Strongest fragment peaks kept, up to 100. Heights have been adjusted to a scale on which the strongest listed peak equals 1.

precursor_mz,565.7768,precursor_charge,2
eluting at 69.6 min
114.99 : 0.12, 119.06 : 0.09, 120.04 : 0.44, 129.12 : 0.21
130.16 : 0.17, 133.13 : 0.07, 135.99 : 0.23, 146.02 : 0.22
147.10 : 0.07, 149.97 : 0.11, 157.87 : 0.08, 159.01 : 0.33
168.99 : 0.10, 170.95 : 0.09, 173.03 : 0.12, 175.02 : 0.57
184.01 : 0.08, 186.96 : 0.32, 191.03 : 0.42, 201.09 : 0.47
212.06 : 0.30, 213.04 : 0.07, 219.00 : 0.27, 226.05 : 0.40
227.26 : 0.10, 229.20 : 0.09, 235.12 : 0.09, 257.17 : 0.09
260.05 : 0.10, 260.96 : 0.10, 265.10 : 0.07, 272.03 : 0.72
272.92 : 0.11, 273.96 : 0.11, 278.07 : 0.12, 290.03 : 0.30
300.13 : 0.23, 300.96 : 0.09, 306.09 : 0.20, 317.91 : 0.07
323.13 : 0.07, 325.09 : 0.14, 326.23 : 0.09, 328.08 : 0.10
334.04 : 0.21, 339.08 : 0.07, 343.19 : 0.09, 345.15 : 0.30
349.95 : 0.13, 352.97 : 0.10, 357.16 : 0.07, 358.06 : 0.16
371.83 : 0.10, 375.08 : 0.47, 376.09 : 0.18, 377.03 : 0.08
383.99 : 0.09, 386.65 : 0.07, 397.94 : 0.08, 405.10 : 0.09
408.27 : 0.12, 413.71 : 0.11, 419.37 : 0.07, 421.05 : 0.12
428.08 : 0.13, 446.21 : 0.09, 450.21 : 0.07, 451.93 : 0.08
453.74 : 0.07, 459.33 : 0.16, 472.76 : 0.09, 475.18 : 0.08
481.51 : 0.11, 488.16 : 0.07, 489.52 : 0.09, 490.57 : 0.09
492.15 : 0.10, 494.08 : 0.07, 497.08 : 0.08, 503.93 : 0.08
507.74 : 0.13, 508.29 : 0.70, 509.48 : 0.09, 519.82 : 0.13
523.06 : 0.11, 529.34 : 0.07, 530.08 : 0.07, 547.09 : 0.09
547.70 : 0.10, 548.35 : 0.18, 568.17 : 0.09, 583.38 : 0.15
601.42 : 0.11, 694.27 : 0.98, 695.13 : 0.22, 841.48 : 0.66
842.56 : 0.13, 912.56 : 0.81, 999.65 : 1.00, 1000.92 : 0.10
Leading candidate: MSAFWYAVR
Confidence in the match: 0.99
Mods: none; Calculated mass: 1129.5379 Da; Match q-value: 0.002; Source protein: Maltose/maltodextrin-binding periplasmic protein (malE, P0AEX9); Position in protein: 362-370; Observed mass: 1129.539 Da; Cleavage: one end was not made by the enzyme; Residues whose order the peaks leave open: M1-S2, A7-V8
Annotation: 120.04 [imm. F], 135.99 [imm. Y], 159.01 [imm. W], 175.02 [y1], 191.03 [a2], 201.09 [b2-H2O], 219.00 [b2], 272.03 [b3-H2O], 290.03 [b3], 345.15 [y3], 508.29 [y4], 509.48 [y4 isotope], 694.27 [y5], 695.13 [y5 isotope], 841.48 [y6], 842.56 [y6 isotope], 912.56 [y7]

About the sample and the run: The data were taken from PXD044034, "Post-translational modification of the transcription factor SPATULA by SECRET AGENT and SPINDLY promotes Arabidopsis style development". The biological material was derived from Arabidopsis thaliana. The sample: material: inflorescence. The digesting enzyme was trypsin. Spectra were acquired by HCD fragmentation; the instrument was Orbitrap Fusion. Fragment masses are of low resolution, good to about 0.5 m/z.